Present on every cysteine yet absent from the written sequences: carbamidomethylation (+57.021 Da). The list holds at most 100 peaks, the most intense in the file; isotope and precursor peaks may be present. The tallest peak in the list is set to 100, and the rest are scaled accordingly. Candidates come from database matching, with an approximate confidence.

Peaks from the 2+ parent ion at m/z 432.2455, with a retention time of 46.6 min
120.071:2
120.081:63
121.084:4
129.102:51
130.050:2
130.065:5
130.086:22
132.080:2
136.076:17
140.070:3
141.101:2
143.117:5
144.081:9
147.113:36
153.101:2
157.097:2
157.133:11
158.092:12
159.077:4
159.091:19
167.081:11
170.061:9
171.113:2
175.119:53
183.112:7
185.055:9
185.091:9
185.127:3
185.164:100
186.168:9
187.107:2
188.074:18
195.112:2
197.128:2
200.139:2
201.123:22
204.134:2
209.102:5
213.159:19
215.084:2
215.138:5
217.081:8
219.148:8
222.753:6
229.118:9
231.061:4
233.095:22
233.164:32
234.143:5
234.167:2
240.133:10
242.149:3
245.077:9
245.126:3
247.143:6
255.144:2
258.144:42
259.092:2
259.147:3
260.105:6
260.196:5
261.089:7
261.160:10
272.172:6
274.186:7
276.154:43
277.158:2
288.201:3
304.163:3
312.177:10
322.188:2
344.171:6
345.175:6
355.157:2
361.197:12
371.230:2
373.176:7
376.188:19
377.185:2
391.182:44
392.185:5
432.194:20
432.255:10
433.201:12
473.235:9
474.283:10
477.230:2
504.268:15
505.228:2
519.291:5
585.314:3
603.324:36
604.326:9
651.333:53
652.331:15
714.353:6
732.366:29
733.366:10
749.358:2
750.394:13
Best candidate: LVFIDEK, probability 95%
Mods: none
Molecular formula: C41H66N8O12
Matched intensity: 54%
Bonds covered: 5 of 6
Neutral mass: 862.476 Da
Order not fixed by the main ion series: L1-V2
Peak annotations: 120.081: F immonium; 121.084: F immonium+i; 129.102: y1-H2O; 130.086: y1-NH3; 147.113: y1; 185.164: a2; 186.168: a2+i; 201.123: internal ID-CO; 213.159: b2; 217.081: internal DE-CO; 219.148: internal VF-CO; 229.118: internal ID; 233.164: internal FI-CO; 234.167: internal FI-CO+i; 245.077: internal DE; 247.143: internal VF; 258.144: y2-H2O; 259.147: y2-H2O+i; 261.160: internal FI; 276.154: y2; 277.158: y2+i; 376.188: internal FID; 391.182: y3; 392.185: y3+i; 504.268: y4; 505.228: internal FIDE; 651.333: y5; 652.331: y5+i

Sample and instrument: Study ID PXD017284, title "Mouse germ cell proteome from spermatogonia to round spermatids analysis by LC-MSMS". The sample was sourced from Mus musculus. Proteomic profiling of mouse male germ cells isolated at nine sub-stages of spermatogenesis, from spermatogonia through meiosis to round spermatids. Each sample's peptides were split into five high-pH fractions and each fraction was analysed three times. The sample: material: male germ cells; time: round spermatids; fraction: fraction 1. The peptides come from proteins digested with trypsin. Note that the data were acquired on Q Exactive HF with HCD fragmentation.